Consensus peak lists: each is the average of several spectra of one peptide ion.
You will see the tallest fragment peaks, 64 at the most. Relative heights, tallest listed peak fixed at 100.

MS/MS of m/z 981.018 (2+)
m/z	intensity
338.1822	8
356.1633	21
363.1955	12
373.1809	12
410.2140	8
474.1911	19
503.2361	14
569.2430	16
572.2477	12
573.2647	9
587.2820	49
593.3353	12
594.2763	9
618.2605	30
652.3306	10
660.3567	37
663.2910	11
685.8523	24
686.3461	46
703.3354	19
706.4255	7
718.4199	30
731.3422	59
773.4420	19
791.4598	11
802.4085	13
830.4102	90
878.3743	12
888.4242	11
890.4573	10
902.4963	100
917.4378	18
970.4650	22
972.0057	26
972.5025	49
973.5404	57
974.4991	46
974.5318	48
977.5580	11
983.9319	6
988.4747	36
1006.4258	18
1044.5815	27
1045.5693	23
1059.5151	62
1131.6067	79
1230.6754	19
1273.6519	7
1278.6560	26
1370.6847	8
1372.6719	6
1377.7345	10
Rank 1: HAFFDLVSAAPSPLVAYR (99%)
Mods: none
Formula: C93H137N23O24
Calculated mass: 1960.0207 Da
Matched intensity: 62%
Residues the ladder does not order: H1-F3, P11-S12, P13-A16, Y17-R18
Interpreted peaks: y2 = 338.18, b3 = 356.16, b4 = 503.24, b5 = 618.26, y6 = 718.42, b6 = 731.34, a7 = 802.41, b7 = 830.41, y8 = 902.50, b8 = 917.44, b9-H2O = 970.47, parent-H2O 2+ = 972.01, parent-NH3 2+ = 972.50, y9 = 973.54, y9 iso1 = 974.53, b9 = 988.47, y10 = 1044.58, y10 iso1 = 1045.57, b10 = 1059.52, y11 = 1131.61, y12 = 1230.68

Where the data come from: The sample originates from Zea mays. Fragmentation was carried out by CID.